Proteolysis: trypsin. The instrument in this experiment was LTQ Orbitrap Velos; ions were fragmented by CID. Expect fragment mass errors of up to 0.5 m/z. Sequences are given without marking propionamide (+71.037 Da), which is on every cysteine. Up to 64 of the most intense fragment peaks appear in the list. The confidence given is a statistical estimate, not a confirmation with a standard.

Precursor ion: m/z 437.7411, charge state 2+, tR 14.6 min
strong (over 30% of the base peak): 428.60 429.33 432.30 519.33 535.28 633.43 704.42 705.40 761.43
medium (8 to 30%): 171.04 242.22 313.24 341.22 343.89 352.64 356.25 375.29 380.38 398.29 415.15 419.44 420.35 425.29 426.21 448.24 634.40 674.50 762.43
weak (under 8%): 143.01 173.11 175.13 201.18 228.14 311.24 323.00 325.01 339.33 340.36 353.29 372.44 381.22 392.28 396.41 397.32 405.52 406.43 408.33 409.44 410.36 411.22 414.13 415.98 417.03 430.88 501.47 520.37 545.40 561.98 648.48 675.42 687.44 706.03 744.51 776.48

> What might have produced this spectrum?
IGANSGSLR
Estimated confidence: high

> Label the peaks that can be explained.
b2 171.04, y1 175.13, b3 242.22, y7-H2O++ 343.89, y7++ 352.64, b4 356.25, y3 375.29, b5-H2O 425.29, b5-NH3 426.21, prec-H2O++ 428.60, y4 432.30, y5 519.33, y5 isotope 520.37, y6 633.43, y6 isotope 634.40, y7-NH3 687.44, y7 704.42, y8-NH3 744.51, y8 761.43, y8 isotope 762.43

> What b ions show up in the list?
b2, b3 and b4.

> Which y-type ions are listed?
y1, y3, y4, y5, y6, y7 and y8.

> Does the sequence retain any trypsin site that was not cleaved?
Missed sites: 0.